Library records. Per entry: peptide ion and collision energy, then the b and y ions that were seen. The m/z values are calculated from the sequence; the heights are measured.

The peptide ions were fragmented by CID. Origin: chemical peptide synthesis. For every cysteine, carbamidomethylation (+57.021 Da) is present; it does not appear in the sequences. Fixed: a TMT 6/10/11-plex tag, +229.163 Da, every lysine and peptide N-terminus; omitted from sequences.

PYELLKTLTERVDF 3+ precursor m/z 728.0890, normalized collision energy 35
490.29	6	b2
536.28	24	y4
601.88	100	b6^2
619.33	41	b3
652.40	29	b7^2
665.33	6	y5
669.38	18	y9^2
708.95	47	b8^2
732.41	12	b4
759.47	29	b9^2
766.37	18	y6
782.47	41	y11^2
823.99	53	b10^2
845.50	18	b5
846.99	18	y12^2
879.46	12	y7
928.52	12	y13^2
980.50	18	y8

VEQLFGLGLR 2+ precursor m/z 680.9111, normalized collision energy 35
288.20	1	y2
329.24	31	b1
345.22	6	y3
458.31	47	y4
515.33	18	y5
516.80	4	y9^2
586.34	42	b3
662.40	23	y6
699.42	47	b4
775.48	22	y7
846.49	34	b5
903.54	100	y8
1016.60	33	b7
1032.58	71	y9
1073.62	38	b8
1186.70	24	b9

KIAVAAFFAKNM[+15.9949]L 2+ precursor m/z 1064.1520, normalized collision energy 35
506.85	3	b6^2
558.31	1	y7^2
580.38	1	b7^2
587.43	45	b1
629.35	1	y9^2
653.92	2	b8^2
678.88	3	y10^2
689.44	5	b9^2
700.51	27	b2
714.40	3	y11^2
750.44	10	y4
770.94	8	y12^2
771.55	34	b3
821.48	9	y5
868.07	89	b10^2
870.62	41	b4
925.09	100	b11^2
941.65	34	b5
968.54	14	y6
998.60	44	b12^2
1012.69	26	b6
1115.61	12	y7
1159.76	21	b7
1186.65	12	y8
1257.69	20	y9
1306.83	20	b8
1356.75	10	y10
1377.87	16	b9
1427.79	15	y11
1540.88	13	y12
1735.12	2	b10